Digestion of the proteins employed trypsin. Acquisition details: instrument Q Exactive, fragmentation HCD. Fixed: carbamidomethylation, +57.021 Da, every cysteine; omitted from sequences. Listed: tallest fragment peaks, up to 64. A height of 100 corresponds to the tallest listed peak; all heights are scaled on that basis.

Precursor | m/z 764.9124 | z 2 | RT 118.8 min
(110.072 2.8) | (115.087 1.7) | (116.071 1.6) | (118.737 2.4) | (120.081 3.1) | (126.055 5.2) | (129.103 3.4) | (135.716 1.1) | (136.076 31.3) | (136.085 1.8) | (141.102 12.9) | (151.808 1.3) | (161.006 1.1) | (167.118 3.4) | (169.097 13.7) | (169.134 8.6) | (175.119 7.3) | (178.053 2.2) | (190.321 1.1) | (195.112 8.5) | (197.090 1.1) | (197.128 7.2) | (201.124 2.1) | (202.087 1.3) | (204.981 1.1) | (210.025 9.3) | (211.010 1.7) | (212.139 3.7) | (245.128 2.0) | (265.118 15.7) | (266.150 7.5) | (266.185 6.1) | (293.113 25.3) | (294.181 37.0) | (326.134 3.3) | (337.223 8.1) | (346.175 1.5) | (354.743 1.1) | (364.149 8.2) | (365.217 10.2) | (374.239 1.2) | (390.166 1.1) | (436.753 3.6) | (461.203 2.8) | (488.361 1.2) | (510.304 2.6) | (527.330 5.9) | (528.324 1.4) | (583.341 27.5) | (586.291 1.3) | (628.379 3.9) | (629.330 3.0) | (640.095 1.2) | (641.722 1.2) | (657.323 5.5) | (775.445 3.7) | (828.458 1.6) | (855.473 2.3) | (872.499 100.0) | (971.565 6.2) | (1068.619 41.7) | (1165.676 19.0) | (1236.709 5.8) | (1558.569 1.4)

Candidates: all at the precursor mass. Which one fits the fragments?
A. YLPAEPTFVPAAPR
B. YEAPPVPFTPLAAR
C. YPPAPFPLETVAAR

Best fit: B
Matches among the b and y ions: 1 for A, 15 for B and 1 for C.

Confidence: 0.99
Fragment annotation:
120.081	imm F
136.076	imm Y
141.102	int AP-CO
167.118	int PP-CO
169.097	int AP
169.134	int PV-CO
175.119	y1
195.112	int PP
197.128	int PV
245.128	int PF
265.118	a2
266.150	int APP
293.113	b2
294.181	int PPV
346.175	int PFT
364.149	b3
365.217	int APPV
436.753	y8++
461.203	b4
510.304	y5-NH3
527.330	y5
583.341	y11++
628.379	y6
629.330	a6
657.323	b6
775.445	y7
855.473	y8-NH3
872.499	y8
971.565	y9
1068.619	y10
1165.676	y11
1236.709	y12